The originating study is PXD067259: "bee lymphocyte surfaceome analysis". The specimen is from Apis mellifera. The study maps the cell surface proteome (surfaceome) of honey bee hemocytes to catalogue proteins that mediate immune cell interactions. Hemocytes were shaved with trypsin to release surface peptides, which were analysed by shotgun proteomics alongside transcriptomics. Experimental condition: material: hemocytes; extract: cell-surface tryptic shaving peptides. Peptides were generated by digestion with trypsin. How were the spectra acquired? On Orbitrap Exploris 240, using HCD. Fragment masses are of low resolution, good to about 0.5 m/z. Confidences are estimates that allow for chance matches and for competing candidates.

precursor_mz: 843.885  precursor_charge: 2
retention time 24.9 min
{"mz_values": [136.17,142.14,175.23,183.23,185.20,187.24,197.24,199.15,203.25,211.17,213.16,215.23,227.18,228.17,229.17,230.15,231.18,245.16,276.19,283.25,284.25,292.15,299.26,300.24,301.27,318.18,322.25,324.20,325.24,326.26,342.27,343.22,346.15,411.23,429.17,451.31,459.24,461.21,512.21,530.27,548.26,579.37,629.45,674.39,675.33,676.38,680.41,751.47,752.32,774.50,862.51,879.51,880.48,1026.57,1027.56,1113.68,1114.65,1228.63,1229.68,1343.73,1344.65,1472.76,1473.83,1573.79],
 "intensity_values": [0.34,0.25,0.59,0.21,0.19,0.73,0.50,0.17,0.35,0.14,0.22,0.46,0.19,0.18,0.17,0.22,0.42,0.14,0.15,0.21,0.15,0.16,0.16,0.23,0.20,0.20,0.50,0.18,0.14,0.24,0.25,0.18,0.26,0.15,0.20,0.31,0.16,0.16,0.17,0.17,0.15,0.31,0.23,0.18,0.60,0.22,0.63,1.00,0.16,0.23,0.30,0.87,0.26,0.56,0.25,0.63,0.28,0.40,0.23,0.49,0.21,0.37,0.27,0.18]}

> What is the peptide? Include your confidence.
ITEDDSFQATQEFR, 99%

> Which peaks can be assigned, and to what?
175.23 y1; 187.24 a2; 197.24 b2-H2O; 215.23 b2; 322.25 y2; 326.26 b3-H2O; 451.31 y3; 459.24 b4; 579.37 y4; 680.41 y5; 751.47 y6; 752.32 y6 isotope; 862.51 y7-NH3; 879.51 y7; 880.48 y7 isotope; 1026.57 y8; 1027.56 y8 isotope; 1113.68 y9; 1114.65 y9 isotope; 1228.63 y10; 1229.68 y10 isotope; 1343.73 y11; 1344.65 y11 isotope; 1472.76 y12; 1473.83 y12 isotope; 1573.79 y13